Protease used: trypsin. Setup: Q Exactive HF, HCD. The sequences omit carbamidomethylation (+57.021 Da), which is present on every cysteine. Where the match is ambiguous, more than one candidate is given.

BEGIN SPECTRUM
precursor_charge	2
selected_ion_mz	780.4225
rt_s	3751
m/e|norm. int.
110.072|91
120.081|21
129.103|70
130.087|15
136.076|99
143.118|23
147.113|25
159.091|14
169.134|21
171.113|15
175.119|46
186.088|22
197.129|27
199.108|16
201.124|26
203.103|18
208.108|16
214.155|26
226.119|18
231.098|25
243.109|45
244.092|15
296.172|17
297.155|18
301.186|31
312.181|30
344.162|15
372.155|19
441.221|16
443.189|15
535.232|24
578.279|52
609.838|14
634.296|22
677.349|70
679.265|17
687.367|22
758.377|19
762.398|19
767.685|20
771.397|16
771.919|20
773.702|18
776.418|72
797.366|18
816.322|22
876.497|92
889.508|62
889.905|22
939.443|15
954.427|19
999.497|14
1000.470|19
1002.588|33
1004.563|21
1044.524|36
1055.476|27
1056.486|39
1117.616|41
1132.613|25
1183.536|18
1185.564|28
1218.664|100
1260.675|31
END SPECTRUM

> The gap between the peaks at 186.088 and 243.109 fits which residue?
Observed difference: 57.021. Matching residue: glycine (G). Residue mass: 57.021.

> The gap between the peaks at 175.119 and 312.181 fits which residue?
The gap amounts to 137.062; the matching residue is histidine (H) at residue mass 137.059.

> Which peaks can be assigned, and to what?
y1 +R = 175.119 | y2 +H = 312.181 | y3 +E = 441.221 | y4 +H = 578.279 | y5 +V = 677.349 | y6 +V = 776.418 | y7 +L = 889.508 | y8 +L = 1002.588 | y9 +D = 1117.616 | y10 +T = 1218.664 | y10²⁺ = 609.838 | b2 +AN = 186.088 | b3 +G = 243.109 | imm. H = 110.072

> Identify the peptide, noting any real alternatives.
ANGVTDLLVVHEHR [high]

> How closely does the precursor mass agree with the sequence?
Calculation gives m/z 780.4181, hence an error of +5.7 ppm.

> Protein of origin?
U3 small nucleolar ribonucleoprotein protein IMP4 (IMP4, Q96G21), residues 130 to 143.

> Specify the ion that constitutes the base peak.
The ion at m/z 1218.664 is y10, corresponding to the last 10 residues (TDLLVVHEHR), charge 1+.